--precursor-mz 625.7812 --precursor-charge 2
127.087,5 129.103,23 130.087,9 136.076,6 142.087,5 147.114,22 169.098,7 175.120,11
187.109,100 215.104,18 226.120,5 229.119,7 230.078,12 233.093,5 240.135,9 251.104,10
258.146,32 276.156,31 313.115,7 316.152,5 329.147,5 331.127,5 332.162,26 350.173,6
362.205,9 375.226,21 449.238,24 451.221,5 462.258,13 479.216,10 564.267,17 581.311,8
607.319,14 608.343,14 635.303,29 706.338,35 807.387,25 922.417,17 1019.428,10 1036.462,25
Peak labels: y(1) +K = 147.11 | y(3) +SQ = 362.21 | y(4) +S = 449.24 | y(5) +D = 564.27 | y(6) +A = 635.30 | y(7) +A = 706.34 | y(8) +T = 807.39 | y(9) +D = 922.42 | y(10) +N = 1036.46 | b(2) +DV = 215.10 | b(3) +N = 329.15 | y(1)-H2O = 129.10 | y(1)-NH3 = 130.09 | y(2)-NH3 = 258.15 | y(10)-NH3 = 1019.43 | a(2) = 187.11 | internal ND = 230.08 | internal NDT-H2O = 313.12 | internal NDT = 331.13
Peptide candidates: {"DVNDTAADSSQK": "99%"}
PTMs: none
Formula: C48H79N15O24
Theoretical neutral mass: 1249.5422 Da
Matched intensity: 65%
Cleavages seen: 9 of 11
Neutral mass: 1249.548 Da

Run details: In terms of species, the sample is from Arabidopsis thaliana. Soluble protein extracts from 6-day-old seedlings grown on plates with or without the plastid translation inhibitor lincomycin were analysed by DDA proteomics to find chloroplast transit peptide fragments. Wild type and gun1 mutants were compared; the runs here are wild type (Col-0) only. The sample: strain: Col-0; genotype: wild type; material: seedlings (cotyledons); treatment: lincomycin; time: 6 days after sowing; extract: soluble protein fraction. The sample was digested using trypsin. Data were collected on Q Exactive.